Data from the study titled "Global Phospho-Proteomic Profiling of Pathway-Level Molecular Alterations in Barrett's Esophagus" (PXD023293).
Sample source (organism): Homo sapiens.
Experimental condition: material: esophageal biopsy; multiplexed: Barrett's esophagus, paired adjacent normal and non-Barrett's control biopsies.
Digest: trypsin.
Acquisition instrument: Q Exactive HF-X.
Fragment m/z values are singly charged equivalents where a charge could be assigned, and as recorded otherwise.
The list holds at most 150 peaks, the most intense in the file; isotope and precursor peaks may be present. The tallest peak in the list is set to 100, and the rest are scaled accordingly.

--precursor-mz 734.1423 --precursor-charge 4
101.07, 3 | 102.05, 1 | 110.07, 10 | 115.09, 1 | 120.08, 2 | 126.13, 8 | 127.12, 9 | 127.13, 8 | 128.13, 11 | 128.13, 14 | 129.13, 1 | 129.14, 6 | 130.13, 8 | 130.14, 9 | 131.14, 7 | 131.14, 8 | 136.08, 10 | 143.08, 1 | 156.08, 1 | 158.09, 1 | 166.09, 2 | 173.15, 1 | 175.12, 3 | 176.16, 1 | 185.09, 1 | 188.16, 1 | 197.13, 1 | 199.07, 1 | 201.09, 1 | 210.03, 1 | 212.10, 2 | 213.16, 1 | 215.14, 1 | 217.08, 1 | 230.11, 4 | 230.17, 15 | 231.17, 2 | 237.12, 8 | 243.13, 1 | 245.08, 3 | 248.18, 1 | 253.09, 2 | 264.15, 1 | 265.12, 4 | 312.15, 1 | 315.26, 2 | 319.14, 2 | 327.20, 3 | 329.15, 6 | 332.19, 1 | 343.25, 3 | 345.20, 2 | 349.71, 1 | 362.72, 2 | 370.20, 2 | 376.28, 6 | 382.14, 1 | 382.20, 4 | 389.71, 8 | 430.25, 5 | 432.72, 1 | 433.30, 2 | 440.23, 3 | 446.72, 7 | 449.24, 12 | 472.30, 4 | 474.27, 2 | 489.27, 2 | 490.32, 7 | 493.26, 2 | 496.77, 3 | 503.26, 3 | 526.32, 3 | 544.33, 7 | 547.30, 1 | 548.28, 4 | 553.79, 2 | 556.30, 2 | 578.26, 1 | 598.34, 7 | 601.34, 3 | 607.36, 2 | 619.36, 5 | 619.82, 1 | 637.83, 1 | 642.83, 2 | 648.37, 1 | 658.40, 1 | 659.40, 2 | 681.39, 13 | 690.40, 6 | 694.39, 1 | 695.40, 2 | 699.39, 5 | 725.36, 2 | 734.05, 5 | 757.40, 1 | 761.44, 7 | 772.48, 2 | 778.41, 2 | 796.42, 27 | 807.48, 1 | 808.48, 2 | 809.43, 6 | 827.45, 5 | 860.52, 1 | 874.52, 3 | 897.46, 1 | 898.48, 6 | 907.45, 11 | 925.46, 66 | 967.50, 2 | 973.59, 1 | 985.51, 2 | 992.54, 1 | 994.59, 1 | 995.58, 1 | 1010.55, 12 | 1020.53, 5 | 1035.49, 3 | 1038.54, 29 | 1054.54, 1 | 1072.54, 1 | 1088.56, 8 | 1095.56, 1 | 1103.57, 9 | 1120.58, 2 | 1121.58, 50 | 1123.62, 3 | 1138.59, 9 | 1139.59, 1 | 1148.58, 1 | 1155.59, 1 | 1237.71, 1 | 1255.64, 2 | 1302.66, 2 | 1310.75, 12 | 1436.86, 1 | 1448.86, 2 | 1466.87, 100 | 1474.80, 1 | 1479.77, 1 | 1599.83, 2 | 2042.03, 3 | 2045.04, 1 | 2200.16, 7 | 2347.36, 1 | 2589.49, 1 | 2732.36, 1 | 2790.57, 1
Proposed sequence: [TMT6plex]-EAPATQASSTTQLTDTQVLAAENK[TMT6plex] (0.90)
Modified residues: a TMT 6/10/11-plex tag on the N-terminus and a TMT 6/10/11-plex tag on K24; Molecular formula: C118[13C]8H211N31[15N]2O46; Monoisotopic mass: 2932.5395 Da; Error: +0.2 ppm; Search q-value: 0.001; Source protein: Melanoma-associated antigen D2 (MAGED2, Q9UNF1); Position in protein: 77-100; Species: Homo sapiens
Marked peaks:
m/z 230.17: tag ion
m/z 128.13: tag reporter
m/z 128.13: tag reporter
m/z 130.14: tag reporter
m/z 127.12: tag reporter
m/z 126.13: tag reporter
m/z 131.14: tag reporter
m/z 130.13: tag reporter
m/z 127.13: tag reporter
m/z 761.44: y5
m/z 598.34: b4
m/z 490.32: y2
m/z 131.14: tag reporter
m/z 898.48: b7
m/z 690.40: y4
m/z 129.14: tag reporter
m/z 376.28: y1
m/z 809.43: b6-H2O
m/z 827.45: b6
m/z 619.36: y3
m/z 699.39: b5
m/z 430.25: b2
m/z 874.52: y6
m/z 101.07: immonium Q
m/z 2042.03: b18-H2O
m/z 231.17: tag ion+i
m/z 985.51: b8
m/z 967.50: b8-H2O
m/z 129.13: tag reporter
m/z 973.59: y7
m/z 1072.54: b9
m/z 102.05: immonium E
m/z 1054.54: b9-H2O
m/z 1155.59: b10-H2O